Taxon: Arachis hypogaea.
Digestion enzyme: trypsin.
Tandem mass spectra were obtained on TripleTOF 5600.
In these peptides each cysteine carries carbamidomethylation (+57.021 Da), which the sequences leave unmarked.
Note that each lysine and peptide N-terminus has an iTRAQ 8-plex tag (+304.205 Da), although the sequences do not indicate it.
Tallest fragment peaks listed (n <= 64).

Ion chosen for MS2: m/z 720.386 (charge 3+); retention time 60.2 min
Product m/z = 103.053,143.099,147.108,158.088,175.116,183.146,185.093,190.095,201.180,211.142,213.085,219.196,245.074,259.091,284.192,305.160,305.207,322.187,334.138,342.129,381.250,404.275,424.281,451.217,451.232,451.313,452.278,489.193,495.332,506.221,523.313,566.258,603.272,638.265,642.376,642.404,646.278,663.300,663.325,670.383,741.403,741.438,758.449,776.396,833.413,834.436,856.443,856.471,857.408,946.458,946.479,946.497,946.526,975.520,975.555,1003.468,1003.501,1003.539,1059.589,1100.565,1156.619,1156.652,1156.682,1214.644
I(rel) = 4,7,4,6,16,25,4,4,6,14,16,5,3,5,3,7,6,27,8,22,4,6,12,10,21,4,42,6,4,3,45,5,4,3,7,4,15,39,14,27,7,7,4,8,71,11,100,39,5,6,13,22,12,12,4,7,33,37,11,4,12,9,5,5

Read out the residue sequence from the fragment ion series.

Precursor: m/z 720.386; charge: 3+; neutral mass: 2158.136 Da.

y ladder, starting at 19.018 for water plus a proton, read from the C-terminus:
y1 175.116: +156.098 = R
y2 322.187: +147.071 = F
y3 451.232: +129.045 = E
y4 566.258: +115.026 = D
y5 663.300: +97.042 = P
y6 776.396: +113.096 = L/I
y7 833.413: +57.017 = G
y8 946.497: +113.084 = L/I
y9 1059.589: +113.092 = L/I
y10 1156.652: +97.063 = P
Subtract the last y ion from the whole peptide (MH+): 1002.49 = unidentified residues

b series, read from the N-terminus, starting from a proton (1.007):
b1 452.278: +451.271 = F with the terminal +304.21
b2 523.313: +71.035 = A
b3 670.383: +147.070 = F
b4 741.438: +71.055 = A

Given the precursor mass, the b ion at 741.438 and the y ion at 1156.652 break bonds that are 262.06 apart: a gap that could be D + M(+15.99)

Partial sequence: FAFA<gap 262.06>PLLGLPDEFR. L = Leu or Ile.

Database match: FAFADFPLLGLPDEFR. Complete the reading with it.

262.06 = DF (calculated 262.095)
The peptide's calculated mass is 2158.141 Da.

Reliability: 0.99
Fragment ions: y(1) at 175.116; int(PD-28) at 185.093; int(PL) at 211.142; int(PD) at 213.085; y(2)-17 at 305.160; y(2) at 322.187; int(FAD) at 334.138; int(PDE) at 342.129; int(PLLG) at 381.250; a(1) at 424.281; y(3) at 451.232; b(1) at 452.278; a(2) at 495.332; b(2) at 523.313; y(4) at 566.258; a(3) at 642.404; y(5)-17 at 646.278; y(5) at 663.300; b(3) at 670.383; b(4) at 741.438; y(6) at 776.396; y(7) at 833.413; b(5) at 856.443; y(8) at 946.497; a(6) at 975.520; b(6) at 1003.501; y(9) at 1059.589; b(7) at 1100.565; y(10) at 1156.652